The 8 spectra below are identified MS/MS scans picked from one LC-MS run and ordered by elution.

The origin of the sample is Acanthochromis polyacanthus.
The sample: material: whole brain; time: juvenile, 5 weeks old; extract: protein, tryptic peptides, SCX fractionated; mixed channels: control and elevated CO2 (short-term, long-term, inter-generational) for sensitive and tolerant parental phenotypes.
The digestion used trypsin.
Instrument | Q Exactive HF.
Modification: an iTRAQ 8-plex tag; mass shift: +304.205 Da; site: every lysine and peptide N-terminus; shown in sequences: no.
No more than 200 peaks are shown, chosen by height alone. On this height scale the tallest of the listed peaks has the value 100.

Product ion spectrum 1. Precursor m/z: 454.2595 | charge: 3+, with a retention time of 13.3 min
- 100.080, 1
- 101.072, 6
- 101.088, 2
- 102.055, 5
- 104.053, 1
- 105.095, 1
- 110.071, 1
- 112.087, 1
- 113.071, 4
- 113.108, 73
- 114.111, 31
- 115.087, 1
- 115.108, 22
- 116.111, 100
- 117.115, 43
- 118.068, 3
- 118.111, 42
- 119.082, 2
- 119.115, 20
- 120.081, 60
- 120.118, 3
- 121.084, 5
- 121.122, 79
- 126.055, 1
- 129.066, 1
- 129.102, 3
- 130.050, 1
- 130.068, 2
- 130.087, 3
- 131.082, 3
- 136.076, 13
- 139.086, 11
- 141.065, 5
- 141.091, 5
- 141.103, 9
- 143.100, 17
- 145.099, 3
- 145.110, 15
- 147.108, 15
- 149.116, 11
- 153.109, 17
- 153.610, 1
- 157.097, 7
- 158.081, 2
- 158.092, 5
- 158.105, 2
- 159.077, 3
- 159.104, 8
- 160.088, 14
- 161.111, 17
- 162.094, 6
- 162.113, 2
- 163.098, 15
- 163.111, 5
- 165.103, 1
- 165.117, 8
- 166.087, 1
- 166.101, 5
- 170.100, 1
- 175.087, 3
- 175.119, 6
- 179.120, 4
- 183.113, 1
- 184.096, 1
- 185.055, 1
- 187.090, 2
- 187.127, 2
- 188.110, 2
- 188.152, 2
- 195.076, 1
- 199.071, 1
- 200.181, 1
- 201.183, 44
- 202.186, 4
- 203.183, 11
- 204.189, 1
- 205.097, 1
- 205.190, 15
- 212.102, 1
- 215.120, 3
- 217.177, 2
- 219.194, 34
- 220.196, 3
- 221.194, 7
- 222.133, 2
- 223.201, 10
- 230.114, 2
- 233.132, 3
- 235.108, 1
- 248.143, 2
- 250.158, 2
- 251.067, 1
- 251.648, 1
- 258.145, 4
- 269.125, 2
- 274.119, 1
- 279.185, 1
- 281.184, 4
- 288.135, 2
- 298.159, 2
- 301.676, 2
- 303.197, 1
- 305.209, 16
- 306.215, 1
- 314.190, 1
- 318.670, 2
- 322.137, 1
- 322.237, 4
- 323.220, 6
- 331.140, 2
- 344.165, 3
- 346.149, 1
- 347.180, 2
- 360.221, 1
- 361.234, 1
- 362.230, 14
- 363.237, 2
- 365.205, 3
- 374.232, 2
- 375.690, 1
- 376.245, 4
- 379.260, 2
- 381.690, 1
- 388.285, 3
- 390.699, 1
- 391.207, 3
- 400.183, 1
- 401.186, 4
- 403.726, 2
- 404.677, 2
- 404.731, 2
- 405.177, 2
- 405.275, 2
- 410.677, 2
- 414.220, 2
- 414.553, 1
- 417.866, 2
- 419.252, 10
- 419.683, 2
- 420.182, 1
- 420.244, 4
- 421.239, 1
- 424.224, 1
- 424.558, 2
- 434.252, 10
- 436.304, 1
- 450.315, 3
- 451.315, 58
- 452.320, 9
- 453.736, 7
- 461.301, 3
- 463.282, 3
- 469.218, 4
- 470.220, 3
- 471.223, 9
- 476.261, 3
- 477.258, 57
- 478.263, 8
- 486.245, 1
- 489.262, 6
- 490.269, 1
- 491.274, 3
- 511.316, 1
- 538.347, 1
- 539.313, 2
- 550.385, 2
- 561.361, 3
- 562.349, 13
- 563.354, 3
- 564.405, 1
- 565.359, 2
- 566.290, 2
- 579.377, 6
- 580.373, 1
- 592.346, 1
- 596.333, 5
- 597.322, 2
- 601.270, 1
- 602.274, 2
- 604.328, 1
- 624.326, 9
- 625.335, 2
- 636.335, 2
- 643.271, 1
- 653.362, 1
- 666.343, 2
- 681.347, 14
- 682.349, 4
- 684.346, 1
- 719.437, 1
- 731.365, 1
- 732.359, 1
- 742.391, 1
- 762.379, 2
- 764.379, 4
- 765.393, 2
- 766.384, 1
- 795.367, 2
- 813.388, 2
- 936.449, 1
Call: GDFGTQK
ID confidence: 0.99
Calculated monoisotopic mass: 1359.7608 Da
Marked peaks: 116.11 (reporter ion), 121.12 (reporter ion), 113.11 (reporter ion), 451.32 (y(1)), 477.26 (b(2)), 117.12 (reporter ion), 118.11 (reporter ion), 114.11 (reporter ion), 115.11 (reporter ion), 119.12 (reporter ion), 305.21 (whole tag), 681.35 (b(4)), 362.23 (b(1)), 562.35 (y(2)-NH3), 452.32 (y(1) iso1), 624.33 (b(3)), 478.26 (b(2) iso1), 101.07 (imm. Q), 579.38 (y(2)), 596.33 (a(3)), 764.38 (b(5)-H2O), 682.35 (b(4) iso1), 563.35 (y(2)-NH3 iso1), 120.12 (reporter ion), 561.36 (y(2)-H2O), 306.22 (whole tag iso1), 719.44 (y(4)-H2O), 360.22 (y(4)-H2O^2+)

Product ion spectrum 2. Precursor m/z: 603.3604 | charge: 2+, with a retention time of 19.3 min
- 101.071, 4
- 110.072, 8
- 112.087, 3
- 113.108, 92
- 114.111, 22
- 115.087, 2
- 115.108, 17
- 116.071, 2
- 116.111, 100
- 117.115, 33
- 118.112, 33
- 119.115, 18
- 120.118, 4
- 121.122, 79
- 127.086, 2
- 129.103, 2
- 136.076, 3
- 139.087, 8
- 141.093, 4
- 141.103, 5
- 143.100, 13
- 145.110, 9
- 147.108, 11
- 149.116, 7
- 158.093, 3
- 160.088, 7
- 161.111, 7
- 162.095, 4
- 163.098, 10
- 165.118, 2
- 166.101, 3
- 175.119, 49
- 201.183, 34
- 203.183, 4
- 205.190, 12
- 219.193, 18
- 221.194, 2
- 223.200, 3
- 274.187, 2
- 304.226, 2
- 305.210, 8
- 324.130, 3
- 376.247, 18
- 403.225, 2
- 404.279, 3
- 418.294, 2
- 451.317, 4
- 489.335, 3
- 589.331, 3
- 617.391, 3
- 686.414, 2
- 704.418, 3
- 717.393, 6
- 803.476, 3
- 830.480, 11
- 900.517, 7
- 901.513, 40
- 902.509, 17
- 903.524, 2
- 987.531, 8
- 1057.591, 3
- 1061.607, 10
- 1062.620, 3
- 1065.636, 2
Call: ALQSVVER
ID confidence: 0.99
Calculated monoisotopic mass: 1204.7082 Da; Source protein: Pyridoxal phosphate homeostasis protein (PROSC, A0A3Q1ETS8)
Marked peaks: 116.11 (reporter ion), 113.11 (reporter ion), 121.12 (reporter ion), 175.12 (y(1)), 118.11 (reporter ion), 117.12 (reporter ion), 114.11 (reporter ion), 119.12 (reporter ion), 376.25 (b(1)), 115.11 (reporter ion), 830.48 (y(7)), 305.21 (whole tag), 717.39 (y(6)), 101.07 (imm. Q), 120.12 (reporter ion), 617.39 (b(3)), 589.33 (y(5)), 489.34 (b(2)), 158.09 (y(1)-NH3), 704.42 (b(4)), 112.09 (imm. R-NH3), 403.23 (y(3)), 686.41 (b(4)-H2O)

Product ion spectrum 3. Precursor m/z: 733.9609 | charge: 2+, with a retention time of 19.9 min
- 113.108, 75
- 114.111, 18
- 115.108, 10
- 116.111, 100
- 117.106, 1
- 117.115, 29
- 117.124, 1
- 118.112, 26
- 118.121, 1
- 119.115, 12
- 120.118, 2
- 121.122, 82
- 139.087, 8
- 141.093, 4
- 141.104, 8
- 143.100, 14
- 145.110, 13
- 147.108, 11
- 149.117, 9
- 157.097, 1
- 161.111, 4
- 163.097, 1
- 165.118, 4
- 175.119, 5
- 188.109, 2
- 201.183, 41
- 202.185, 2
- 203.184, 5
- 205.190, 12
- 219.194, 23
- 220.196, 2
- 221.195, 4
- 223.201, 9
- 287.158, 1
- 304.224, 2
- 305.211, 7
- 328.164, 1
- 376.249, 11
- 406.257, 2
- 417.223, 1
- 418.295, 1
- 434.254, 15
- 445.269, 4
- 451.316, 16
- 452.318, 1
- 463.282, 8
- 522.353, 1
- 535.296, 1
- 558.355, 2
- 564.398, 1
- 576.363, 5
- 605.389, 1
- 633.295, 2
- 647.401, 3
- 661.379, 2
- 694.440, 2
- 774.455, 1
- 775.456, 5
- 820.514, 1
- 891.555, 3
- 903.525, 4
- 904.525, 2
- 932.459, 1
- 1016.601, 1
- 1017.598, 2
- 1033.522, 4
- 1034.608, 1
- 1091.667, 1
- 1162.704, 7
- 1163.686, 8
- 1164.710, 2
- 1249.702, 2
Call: ASIAQQLK
ID confidence: 0.99
Calculated monoisotopic mass: 1465.9078 Da
Marked peaks: 116.11 (reporter ion), 121.12 (reporter ion), 113.11 (reporter ion), 117.12 (reporter ion), 118.11 (reporter ion), 114.11 (reporter ion), 451.32 (y(1)), 119.12 (reporter ion), 376.25 (b(1)), 115.11 (reporter ion), 463.28 (b(2)), 305.21 (whole tag), 775.46 (b(5)), 576.36 (b(3)), 903.53 (b(6)), 445.27 (b(2)-H2O), 647.40 (b(4)), 891.56 (y(5)), 120.12 (reporter ion), 558.36 (b(3)-H2O), 904.53 (b(6) iso1), 1091.67 (y(7)), 820.51 (y(4)), 1016.60 (b(7)), 564.40 (y(2)), 452.32 (y(1) iso1), 118.12 (reporter ion), 117.11 (reporter ion)

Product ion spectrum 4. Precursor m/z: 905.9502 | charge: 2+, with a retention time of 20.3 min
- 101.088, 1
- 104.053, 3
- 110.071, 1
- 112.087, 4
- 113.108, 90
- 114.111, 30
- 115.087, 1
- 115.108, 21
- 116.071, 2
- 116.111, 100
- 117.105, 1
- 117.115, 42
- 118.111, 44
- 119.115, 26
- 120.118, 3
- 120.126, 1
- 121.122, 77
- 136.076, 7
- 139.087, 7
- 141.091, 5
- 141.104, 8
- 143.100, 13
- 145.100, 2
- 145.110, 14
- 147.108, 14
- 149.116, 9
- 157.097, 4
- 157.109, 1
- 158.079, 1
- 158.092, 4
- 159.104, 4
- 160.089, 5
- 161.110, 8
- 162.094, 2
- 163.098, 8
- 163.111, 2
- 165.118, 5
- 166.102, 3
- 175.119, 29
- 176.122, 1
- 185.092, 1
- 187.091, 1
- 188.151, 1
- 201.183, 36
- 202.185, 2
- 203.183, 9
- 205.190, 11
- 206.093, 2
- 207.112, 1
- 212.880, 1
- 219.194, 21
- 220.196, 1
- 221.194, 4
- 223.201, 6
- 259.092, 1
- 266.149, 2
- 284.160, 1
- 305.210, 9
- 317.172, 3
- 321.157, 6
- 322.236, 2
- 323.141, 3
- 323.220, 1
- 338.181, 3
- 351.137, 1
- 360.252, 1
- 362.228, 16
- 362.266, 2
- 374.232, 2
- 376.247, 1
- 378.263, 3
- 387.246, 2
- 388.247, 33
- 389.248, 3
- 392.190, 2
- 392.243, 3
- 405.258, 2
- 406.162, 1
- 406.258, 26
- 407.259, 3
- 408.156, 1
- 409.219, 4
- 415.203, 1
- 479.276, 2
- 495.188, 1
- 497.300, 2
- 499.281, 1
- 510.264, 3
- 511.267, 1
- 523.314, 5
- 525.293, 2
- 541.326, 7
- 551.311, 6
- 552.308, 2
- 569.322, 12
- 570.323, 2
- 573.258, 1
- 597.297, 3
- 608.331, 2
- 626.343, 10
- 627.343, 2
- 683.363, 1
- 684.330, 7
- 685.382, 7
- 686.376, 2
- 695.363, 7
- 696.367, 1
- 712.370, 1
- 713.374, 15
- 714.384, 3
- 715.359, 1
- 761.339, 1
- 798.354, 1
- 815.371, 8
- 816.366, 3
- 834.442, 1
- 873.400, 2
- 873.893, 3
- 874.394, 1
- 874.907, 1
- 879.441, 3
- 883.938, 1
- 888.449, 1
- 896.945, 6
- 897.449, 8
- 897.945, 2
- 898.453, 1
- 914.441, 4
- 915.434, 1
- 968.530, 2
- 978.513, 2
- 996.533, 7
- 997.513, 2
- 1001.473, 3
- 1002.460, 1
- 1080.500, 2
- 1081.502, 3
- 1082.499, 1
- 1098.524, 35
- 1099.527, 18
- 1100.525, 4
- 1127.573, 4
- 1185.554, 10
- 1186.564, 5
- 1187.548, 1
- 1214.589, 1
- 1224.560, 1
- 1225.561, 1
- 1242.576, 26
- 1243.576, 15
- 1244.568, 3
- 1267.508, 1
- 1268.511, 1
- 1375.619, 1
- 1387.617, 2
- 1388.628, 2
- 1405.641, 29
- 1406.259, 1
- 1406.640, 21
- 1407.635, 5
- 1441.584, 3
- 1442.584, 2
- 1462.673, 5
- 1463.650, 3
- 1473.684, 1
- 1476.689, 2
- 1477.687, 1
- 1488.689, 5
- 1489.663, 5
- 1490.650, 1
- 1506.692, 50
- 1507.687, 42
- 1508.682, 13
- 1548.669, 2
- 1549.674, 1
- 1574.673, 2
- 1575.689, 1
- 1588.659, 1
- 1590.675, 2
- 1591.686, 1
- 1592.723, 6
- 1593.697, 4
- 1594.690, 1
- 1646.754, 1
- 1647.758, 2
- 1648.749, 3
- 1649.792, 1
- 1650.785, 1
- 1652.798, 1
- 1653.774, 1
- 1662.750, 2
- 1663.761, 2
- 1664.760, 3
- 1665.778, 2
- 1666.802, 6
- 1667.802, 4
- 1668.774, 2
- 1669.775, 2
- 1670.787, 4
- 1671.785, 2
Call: TYGSPSVMSSTAYR
ID confidence: 0.99
Calculated monoisotopic mass: 1809.8874 Da; Source protein: Neuronal intermediate filament family member 1 (A0A3Q1FXX1)
Marked peaks: 116.11 (reporter ion), 113.11 (reporter ion), 121.12 (reporter ion), 118.11 (reporter ion), 117.12 (reporter ion), 1098.52 (y(10)), 114.11 (reporter ion), 175.12 (y(1)), 1405.64 (y(13)), 119.12 (reporter ion), 1242.58 (y(12)), 406.26 (b(1)), 1406.64 (y(13) iso1), 115.11 (reporter ion), 1099.53 (y(10) iso1), 1243.58 (y(12) iso1), 713.37 (b(4)), 569.32 (b(2)), 626.34 (b(3)), 1185.55 (y(11)), 305.21 (whole tag), 815.37 (y(7)), 897.45 (p-H2O^2+ iso1), 684.33 (y(6)), 136.08 (imm. Y), 685.38 (a(4)), 541.33 (a(2)), 996.53 (b(7)), 695.36 (b(4)-H2O), 321.16 (y(2)-NH3), 896.95 (p-H2O^2+), 551.31 (b(2)-H2O), 1407.64 (y(13) iso2), 1186.56 (y(11) iso1), 158.09 (y(1)-NH3), 1100.53 (y(10) iso2), 914.44 (y(8)), 157.10 (internal SP-CO), 112.09 (imm. R-NH3), 1127.57 (b(8)), 409.22 (y(3)), 104.05 (imm. M), 714.38 (b(4) iso1), 597.30 (y(5)), 338.18 (y(2)), 510.26 (y(4)), 407.26 (b(1) iso1), 1081.50 (y(10)-NH3), 1001.47 (y(9)), 120.12 (reporter ion), 378.26 (a(1)), 879.44 (b(6)-H2O), 968.53 (a(7)), 978.51 (b(7)-H2O), 1080.50 (y(10)-H2O), 627.34 (b(3) iso1), 392.19 (y(3)-NH3), 608.33 (b(3)-H2O), 897.95 (p-H2O^2+ iso2), 570.32 (b(2) iso1), 1388.63 (y(13)-NH3), 1387.62 (y(13)-H2O), 266.15 (internal PSV-H2O), 176.12 (y(1) iso1), 1224.56 (y(12)-H2O), 157.11 (y(1)-H2O), 284.16 (internal PSV), 511.27 (y(4) iso1), 898.45 (p-H2O^2+ iso3), 1225.56 (y(12)-H2O iso1), 1214.59 (b(9)), 117.11 (reporter ion), 696.37 (b(4)-H2O iso1), 1082.50 (y(10)-NH3 iso1), 185.09 (internal SP), 415.20 (internal PSVM)

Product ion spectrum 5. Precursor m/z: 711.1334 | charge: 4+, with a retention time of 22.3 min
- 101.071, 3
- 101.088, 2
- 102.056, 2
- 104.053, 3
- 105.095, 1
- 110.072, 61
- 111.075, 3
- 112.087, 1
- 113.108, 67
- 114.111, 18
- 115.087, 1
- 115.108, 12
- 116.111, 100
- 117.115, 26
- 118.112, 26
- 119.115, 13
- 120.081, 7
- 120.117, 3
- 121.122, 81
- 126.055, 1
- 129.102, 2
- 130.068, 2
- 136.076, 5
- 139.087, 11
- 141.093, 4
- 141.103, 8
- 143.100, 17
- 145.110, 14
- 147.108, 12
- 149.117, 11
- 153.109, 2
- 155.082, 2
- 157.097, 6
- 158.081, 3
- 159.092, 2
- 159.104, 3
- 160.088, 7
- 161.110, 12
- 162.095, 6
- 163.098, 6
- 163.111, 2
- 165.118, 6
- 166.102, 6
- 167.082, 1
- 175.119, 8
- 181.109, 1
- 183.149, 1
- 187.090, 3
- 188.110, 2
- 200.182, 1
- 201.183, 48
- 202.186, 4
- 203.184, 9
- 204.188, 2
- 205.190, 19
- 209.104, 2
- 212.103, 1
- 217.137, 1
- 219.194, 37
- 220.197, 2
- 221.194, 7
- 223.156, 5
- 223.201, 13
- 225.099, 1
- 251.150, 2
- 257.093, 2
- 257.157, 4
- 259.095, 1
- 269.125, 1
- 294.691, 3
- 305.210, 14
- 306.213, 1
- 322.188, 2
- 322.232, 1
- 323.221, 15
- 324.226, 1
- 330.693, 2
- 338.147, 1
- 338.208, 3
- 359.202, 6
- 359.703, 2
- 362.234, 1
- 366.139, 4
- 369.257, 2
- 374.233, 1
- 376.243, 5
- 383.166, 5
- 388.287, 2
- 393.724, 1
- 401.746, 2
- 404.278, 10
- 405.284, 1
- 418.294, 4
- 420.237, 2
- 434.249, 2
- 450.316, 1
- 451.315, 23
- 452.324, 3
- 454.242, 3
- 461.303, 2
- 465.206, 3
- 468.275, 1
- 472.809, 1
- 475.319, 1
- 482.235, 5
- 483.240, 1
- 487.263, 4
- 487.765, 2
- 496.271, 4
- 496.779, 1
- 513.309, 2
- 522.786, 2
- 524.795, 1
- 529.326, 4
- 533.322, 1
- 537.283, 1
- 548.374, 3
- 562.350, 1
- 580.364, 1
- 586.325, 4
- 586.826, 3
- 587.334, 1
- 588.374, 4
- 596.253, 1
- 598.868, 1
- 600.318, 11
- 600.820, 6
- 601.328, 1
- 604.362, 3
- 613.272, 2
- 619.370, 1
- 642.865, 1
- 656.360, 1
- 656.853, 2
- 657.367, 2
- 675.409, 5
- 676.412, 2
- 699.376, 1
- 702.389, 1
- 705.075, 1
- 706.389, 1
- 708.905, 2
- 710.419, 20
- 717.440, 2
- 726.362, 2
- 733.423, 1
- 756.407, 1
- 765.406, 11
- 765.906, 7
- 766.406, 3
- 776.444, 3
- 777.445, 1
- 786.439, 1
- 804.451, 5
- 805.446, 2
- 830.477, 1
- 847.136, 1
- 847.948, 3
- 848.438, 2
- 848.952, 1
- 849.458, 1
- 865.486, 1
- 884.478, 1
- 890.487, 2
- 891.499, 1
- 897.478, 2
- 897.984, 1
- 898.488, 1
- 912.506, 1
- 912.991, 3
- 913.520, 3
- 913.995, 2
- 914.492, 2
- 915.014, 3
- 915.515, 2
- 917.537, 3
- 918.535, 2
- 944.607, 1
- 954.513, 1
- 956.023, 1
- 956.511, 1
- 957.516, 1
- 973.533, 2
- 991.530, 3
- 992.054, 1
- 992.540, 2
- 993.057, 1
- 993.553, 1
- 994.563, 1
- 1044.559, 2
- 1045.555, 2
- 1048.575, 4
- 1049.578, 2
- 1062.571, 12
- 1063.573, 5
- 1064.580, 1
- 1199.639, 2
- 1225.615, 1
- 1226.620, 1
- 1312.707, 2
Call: VGSLDNTAHIPGGGNVMIESHK
ID confidence: 0.99
Calculated monoisotopic mass: 2840.5064 Da; Source protein: Microtubule-associated protein (A0A3Q1GA81)
Marked peaks: 116.11 (reporter ion), 121.12 (reporter ion), 113.11 (reporter ion), 110.07 (imm. H), 117.12 (reporter ion), 118.11 (reporter ion), 451.32 (y(1)), 114.11 (reporter ion), 305.21 (whole tag), 119.12 (reporter ion), 1062.57 (b(8)), 115.11 (reporter ion), 765.41 (y(12)^2+), 600.32 (b(9)^2+), 404.28 (b(1)), 765.91 (y(12)^2+ iso1), 600.82 (b(9)^2+ iso1), 1063.57 (b(8) iso1), 804.45 (y(4)), 675.41 (y(3)), 383.17 (internal PGGGN), 482.24 (internal PGGGNV), 588.37 (y(2)), 1048.58 (y(6)), 776.44 (b(5)), 917.54 (y(5)), 766.41 (y(12)^2+ iso2), 294.69 (y(2)^2+), 104.05 (imm. M), 991.53 (b(7)), 111.08 (imm. H iso1), 338.21 (y(3)^2+), 120.12 (reporter ion), 847.95 (b(15)^2+), 1044.56 (b(8)-H2O), 890.49 (b(6)), 461.30 (b(2)), 897.48 (b(16)^2+), 676.41 (y(3) iso1), 102.06 (imm. E), 656.85 (b(10)^2+), 1049.58 (y(6) iso1), 1045.56 (b(8)-H2O iso1), 1312.71 (b(10)), 992.54 (b(7) iso1), 322.19 (internal AHI), 918.54 (y(5) iso1), 1199.64 (b(9)), 973.53 (b(7)-H2O), 777.45 (b(5) iso1), 212.10 (internal PGG), 786.44 (y(4)-H2O), 1064.58 (b(8) iso2), 898.49 (b(16)^2+ iso2), 524.80 (y(6)^2+), 269.13 (internal PGGG), 483.24 (internal PGGGNV iso1), 897.98 (b(16)^2+ iso1), 756.41 (y(12)-H2O^2+), 405.28 (b(1) iso1), 393.72 (y(4)-H2O^2+), 306.21 (whole tag iso1)

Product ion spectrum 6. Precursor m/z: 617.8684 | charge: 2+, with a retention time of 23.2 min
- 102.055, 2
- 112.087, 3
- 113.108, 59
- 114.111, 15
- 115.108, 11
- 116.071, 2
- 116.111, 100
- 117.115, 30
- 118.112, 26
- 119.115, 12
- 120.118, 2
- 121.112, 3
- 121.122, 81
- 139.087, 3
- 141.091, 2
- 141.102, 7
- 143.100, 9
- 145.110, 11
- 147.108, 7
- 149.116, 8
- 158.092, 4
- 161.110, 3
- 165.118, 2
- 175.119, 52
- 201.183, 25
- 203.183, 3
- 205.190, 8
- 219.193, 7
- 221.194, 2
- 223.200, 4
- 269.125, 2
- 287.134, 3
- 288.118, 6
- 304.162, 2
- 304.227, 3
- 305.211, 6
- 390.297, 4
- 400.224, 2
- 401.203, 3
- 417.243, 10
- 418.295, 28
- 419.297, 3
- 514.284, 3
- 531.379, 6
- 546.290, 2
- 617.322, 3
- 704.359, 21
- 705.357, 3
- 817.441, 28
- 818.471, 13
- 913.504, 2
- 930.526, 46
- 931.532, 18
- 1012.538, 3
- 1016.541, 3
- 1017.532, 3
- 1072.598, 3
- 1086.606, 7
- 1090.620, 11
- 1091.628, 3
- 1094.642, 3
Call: LISAEIER
ID confidence: 0.99
Calculated monoisotopic mass: 1233.7236 Da; Source protein: KH domain-containing, RNA-binding, signal transduction-associated protein 1 (A0A3Q1GA28)
Marked peaks: 116.11 (reporter ion), 121.12 (reporter ion), 113.11 (reporter ion), 175.12 (y(1)), 117.12 (reporter ion), 418.30 (b(1)), 817.44 (y(7)), 118.11 (reporter ion), 704.36 (y(6)), 114.11 (reporter ion), 119.12 (reporter ion), 115.11 (reporter ion), 417.24 (y(3)), 305.21 (whole tag), 531.38 (b(2)), 288.12 (internal SAE), 390.30 (a(1)), 158.09 (y(1)-NH3), 401.20 (internal ISAE), 705.36 (y(6) iso1), 419.30 (b(1) iso1), 112.09 (imm. R-NH3), 287.13 (y(2)-NH3), 121.11 (reporter ion), 400.22 (y(3)-NH3), 546.29 (y(4)), 102.06 (imm. E), 304.16 (y(2)), 120.12 (reporter ion)

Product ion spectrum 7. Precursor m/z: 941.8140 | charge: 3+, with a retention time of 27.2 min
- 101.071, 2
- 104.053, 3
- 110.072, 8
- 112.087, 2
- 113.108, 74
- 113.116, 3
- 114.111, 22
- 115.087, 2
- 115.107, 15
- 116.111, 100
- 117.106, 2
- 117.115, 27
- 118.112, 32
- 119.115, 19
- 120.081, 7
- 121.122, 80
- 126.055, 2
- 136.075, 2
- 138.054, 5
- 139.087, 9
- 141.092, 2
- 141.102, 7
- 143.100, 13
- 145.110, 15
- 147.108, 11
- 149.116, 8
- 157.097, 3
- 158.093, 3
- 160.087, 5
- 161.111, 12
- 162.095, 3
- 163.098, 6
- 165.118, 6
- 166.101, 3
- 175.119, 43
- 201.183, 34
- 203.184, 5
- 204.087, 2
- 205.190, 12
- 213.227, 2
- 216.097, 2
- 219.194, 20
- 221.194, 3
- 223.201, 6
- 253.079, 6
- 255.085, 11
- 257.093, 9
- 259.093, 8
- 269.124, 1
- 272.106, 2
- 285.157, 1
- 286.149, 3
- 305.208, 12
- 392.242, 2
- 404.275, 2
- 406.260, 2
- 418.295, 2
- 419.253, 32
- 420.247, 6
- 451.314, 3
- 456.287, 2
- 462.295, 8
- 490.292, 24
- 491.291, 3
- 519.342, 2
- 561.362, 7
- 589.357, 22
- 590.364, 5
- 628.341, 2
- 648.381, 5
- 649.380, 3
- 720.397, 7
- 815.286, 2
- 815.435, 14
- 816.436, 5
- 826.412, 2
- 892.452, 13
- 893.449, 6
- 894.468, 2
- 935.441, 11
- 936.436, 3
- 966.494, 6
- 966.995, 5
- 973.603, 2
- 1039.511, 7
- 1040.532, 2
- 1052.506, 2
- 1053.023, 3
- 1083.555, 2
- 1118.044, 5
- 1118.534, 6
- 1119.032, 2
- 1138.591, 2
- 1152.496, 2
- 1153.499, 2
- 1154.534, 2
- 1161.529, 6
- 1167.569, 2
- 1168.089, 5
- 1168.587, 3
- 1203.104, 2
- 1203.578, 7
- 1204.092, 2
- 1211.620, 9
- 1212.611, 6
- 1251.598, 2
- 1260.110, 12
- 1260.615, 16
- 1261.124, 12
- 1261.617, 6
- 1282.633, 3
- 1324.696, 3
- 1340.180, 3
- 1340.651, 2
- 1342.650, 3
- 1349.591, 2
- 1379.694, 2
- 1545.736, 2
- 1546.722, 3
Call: NAVMGDFVESQIGAERPASASVQR
ID confidence: 0.90
Calculated monoisotopic mass: 2822.4288 Da; Source protein: Ribosomal protein S6 kinase (A0A3Q1G1H4)
Marked peaks: 116.11 (reporter ion), 121.12 (reporter ion), 113.11 (reporter ion), 175.12 (y(1)), 118.11 (reporter ion), 419.25 (b(1)), 117.12 (reporter ion), 490.29 (b(2)), 114.11 (reporter ion), 589.36 (b(3)), 119.12 (reporter ion), 115.11 (reporter ion), 815.44 (y(8)), 892.45 (b(6)), 1211.62 (b(21)^2+), 462.30 (a(2)), 1039.51 (b(7)), 561.36 (a(3)), 720.40 (b(4)), 893.45 (b(6) iso1), 966.49 (y(18)^2+), 590.36 (b(3) iso1), 1118.04 (y(21)^2+), 1168.09 (b(20)^2+), 816.44 (y(8) iso1), 967.00 (y(18)^2+ iso1), 113.12 (reporter ion), 1324.70 (y(13)-NH3), 1168.59 (b(20)^2+ iso1), 491.29 (b(2) iso1), 286.15 (y(2)-NH3), 104.05 (imm. M), 158.09 (y(1)-NH3), 1138.59 (b(8)), 101.07 (imm. Q), 1083.56 (y(10)-NH3), 1203.10 (y(23)^2+), 1167.57 (y(22)^2+), 112.09 (imm. R-NH3), 117.11 (reporter ion), 1052.51 (y(20)^2+)

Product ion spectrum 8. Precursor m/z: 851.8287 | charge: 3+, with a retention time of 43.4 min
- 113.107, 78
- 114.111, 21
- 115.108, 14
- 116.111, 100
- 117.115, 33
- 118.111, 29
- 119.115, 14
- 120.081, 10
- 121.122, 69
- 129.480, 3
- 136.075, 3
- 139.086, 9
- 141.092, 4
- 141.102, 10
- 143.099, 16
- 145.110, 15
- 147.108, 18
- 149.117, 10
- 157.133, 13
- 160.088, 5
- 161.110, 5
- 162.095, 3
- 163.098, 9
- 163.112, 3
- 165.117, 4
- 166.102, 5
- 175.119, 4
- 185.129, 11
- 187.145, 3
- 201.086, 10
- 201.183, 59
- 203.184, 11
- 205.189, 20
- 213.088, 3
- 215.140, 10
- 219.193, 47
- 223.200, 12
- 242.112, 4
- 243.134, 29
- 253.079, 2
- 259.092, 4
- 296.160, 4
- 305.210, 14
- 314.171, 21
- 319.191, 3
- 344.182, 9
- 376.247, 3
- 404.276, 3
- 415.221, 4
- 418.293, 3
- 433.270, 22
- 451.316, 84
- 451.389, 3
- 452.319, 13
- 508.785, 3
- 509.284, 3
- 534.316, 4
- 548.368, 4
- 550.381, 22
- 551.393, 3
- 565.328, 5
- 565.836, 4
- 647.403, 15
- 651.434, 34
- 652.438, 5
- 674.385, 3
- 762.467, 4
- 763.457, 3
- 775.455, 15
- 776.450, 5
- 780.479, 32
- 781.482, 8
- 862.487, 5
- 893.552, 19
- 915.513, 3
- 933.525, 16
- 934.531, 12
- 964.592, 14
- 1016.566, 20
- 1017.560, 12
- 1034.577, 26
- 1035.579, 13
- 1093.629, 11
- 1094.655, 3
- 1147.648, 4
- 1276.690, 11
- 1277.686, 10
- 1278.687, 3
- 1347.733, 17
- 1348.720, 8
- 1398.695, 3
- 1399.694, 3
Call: QTLQSATIEAIEAIETVK
ID confidence: 0.90
Calculated monoisotopic mass: 2552.4523 Da; Source protein: Serine/threonine-protein phosphatase (A0A3Q1GTY1)
Marked peaks: 116.11 (reporter ion), 451.32 (y(1)), 113.11 (reporter ion), 121.12 (reporter ion), 651.43 (y(3)), 117.12 (reporter ion), 780.48 (y(4)), 118.11 (reporter ion), 243.13 (internal IE), 1034.58 (b(7)), 550.38 (y(2)), 433.27 (b(1)), 314.17 (internal IEA), 114.11 (reporter ion), 1016.57 (b(7)-H2O), 893.55 (y(5)), 1347.73 (b(10)), 933.53 (b(6)), 775.46 (b(4)), 647.40 (b(3)), 964.59 (y(6)), 305.21 (whole tag), 115.11 (reporter ion), 119.12 (reporter ion), 1035.58 (b(7) iso1), 157.13 (internal AI-CO), 452.32 (y(1) iso1), 1017.56 (b(7)-H2O iso1), 934.53 (b(6) iso1), 1276.69 (b(9)), 185.13 (internal AI), 1093.63 (y(7)), 201.09 (internal EA), 1277.69 (b(9) iso1), 215.14 (internal TL), 344.18 (internal TIE), 781.48 (y(4) iso1), 652.44 (y(3) iso1), 862.49 (b(5)), 534.32 (b(2)), 762.47 (y(4)-H2O), 1147.65 (b(8)), 296.16 (internal IEA-H2O), 763.46 (y(4)-NH3), 1278.69 (b(9) iso2), 915.51 (b(6)-H2O), 187.15 (internal TL-CO)